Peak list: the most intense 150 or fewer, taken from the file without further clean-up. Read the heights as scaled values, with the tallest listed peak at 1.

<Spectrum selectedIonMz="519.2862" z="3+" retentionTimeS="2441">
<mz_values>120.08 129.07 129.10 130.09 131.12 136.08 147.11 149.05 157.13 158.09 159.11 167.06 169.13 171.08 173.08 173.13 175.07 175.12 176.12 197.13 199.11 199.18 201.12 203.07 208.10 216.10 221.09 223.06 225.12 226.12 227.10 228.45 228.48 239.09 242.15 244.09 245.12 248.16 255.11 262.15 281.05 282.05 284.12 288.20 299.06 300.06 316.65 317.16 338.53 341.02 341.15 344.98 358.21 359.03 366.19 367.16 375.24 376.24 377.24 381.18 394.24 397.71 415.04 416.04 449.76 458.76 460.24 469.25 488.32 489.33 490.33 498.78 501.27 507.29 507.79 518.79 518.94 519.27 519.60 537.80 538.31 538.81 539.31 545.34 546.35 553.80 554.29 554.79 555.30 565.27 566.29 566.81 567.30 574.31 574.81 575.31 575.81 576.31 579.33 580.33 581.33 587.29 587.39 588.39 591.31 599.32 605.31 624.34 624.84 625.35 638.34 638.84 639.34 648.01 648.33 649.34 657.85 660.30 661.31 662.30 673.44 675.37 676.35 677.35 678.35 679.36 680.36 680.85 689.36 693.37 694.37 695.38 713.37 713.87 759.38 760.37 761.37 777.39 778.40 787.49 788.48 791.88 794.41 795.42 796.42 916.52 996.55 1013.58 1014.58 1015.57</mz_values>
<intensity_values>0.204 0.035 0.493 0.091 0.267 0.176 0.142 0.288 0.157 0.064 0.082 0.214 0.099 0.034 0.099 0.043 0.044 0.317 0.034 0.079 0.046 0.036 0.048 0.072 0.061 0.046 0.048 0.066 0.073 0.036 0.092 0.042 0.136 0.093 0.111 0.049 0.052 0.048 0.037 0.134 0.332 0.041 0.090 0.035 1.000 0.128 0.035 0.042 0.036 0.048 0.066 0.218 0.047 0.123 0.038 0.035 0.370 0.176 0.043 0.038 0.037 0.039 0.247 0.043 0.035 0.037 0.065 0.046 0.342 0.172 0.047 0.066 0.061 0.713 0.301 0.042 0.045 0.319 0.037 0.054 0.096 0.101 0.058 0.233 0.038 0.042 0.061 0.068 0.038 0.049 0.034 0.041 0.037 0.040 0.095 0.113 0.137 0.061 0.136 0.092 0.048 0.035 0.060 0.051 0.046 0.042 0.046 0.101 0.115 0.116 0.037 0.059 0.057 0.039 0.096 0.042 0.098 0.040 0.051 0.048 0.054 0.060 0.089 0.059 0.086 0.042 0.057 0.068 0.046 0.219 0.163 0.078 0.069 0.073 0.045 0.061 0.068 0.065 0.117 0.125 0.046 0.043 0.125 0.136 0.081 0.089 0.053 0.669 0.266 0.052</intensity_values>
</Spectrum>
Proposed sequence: LQDSVPENKGISLR (98%)
Elemental formula: C66H114N20O23; Mass error: +0.1 ppm; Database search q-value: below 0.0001; Protein match: Proliferation marker protein Ki-67 (MKI67, P46013); Residues: 3079-3092; Protein's organism: Homo sapiens
Ions assigned:
y1-NH3: 158.09
y1: 175.12
y1 13C: 176.12
b2-NH3: 225.12
b2: 242.15
y2: 288.20
y3-NH3: 358.21
y3: 375.24
y3 13C: 376.24
y3 13C2: 377.24
y7^2: 394.24
y8-H2O^2: 449.76
y8^2: 458.76
y4: 488.32
y4 13C: 489.33
y4 13C2: 490.33
y9-NH3^2: 498.78
y9^2: 507.29
y9^2 13C: 507.79
y5: 545.34
y5 13C: 546.35
b11^2: 591.31
y12^2: 657.85
y6: 673.44
y13-NH3^2: 713.37
y13-NH3^2 13C: 713.87
y7: 787.49
y7 13C: 788.48
y8: 916.52
y9-NH3: 996.55
y9: 1013.58
y9 13C: 1014.58
y9 13C2: 1015.57

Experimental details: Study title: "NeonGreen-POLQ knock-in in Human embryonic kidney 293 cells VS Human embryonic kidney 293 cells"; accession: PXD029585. Taxon: Homo sapiens. Experimental condition: strain: HEK-293T; material: nuclear extract; extract: mNeonGreen-Trap immunoprecipitation. Proteins were proteolysed with trypsin. How were the spectra acquired? On Orbitrap Exploris 480, using HCD.